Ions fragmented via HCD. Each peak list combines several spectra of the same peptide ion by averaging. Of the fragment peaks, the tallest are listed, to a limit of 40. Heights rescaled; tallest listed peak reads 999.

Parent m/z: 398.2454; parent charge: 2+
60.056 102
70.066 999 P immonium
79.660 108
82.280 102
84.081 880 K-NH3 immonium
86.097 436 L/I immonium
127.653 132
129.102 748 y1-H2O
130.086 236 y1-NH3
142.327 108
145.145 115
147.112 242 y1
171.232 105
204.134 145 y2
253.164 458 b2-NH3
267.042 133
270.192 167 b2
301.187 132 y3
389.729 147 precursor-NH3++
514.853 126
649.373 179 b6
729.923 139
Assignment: IRQPPGK [very high]
Chemical formula: C35H62N12O9 | Calculated monoisotopic mass: 794.4763 Da | Matched intensity: 80% | Stretches of unproven order: I1-R2, Q3-P4